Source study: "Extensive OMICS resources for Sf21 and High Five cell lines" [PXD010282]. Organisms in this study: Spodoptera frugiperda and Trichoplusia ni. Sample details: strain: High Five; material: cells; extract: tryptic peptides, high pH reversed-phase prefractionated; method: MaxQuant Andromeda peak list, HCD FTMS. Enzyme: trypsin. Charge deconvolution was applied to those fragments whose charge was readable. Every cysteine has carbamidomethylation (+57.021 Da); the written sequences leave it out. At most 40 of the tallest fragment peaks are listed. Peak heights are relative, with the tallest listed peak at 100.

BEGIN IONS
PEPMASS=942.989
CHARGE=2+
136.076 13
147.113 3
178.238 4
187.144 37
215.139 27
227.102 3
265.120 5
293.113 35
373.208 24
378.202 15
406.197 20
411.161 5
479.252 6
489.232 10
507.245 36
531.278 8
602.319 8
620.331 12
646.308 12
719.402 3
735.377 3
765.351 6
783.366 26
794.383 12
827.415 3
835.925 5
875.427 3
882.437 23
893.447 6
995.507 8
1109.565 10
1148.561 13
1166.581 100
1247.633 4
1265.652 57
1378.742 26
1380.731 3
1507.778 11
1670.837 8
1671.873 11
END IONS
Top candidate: TIYELVGNIVHDGTPEK [high]
Modifications: none
Explained intensity: 93%
Backbone bonds with an ion: 13 of 16
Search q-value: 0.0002
Measured neutral mass: 1883.963 Da
Stretches of unproven order: T1-I2, G13-T14, P15-E16
Annotation: {"y1": 147.11, "y3": 373.21, "y5": 531.28, "y6": 646.31, "y7": 783.37, "y8": 882.44, "y9": 995.51, "y10": 1109.57, "y11": 1166.58, "y12": 1265.65, "y13": 1378.74, "y14": 1507.78, "y15": 1670.84, "y15^2": 835.93, "b2": 215.14, "b3": 378.20, "b4": 507.25, "b5": 620.33, "b6": 719.40, "y7-H2O": 765.35, "y11-H2O": 1148.56, "y12-H2O": 1247.63, "y15-NH3^2": 827.42, "b4-H2O": 489.23, "b5-H2O": 602.32, "a2": 187.14, "a4": 479.25, "int PE": 227.10, "int YE-CO": 265.12, "int YE": 293.11, "int IYE": 406.20, "int HDGT": 411.16, "imm. Y": 136.08}